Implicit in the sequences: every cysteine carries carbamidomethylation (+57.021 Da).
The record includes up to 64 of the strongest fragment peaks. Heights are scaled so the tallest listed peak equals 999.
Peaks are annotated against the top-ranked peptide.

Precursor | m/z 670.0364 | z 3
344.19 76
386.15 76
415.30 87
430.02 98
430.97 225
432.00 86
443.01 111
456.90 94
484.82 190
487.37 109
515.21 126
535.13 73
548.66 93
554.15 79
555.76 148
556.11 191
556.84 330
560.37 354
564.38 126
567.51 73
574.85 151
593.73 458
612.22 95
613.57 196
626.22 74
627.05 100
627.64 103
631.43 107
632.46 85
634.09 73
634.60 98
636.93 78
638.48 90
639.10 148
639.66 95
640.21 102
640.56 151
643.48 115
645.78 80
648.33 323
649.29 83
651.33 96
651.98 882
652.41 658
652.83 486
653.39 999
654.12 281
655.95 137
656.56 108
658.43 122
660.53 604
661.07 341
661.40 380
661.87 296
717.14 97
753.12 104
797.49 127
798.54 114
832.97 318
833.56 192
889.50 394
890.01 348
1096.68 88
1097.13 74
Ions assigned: y9 (1096.68), y9^2 (548.66), y13^3 (484.82), y15^2 (797.49), y16^2 (832.97), y17^2 (889.50), y17^3 (593.73), b3 (344.19), b4 (415.30), b10^2 (456.90)
Suggested sequence: MVIAAAGAVKHEEVVEQVK
Estimated confidence: 0.90
Competing matches: n/a
Error: +2.5 ppm; Matched intensity: 15%; Order not fixed by the main ion series: M1-V2, G7-K10, H11-K19

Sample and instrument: The biological source of the sample is Arabidopsis thaliana. The sample: strain: Col-0; material: seedlings; time: 12 days growth; extract: Strep-Tactin affinity purification of TST-AGO1 complexes. Enzyme used for proteolysis: trypsin. Fragment spectra were generated by CID and measured on Orbitrap Fusion. Expect fragment mass errors of up to 0.5 m/z.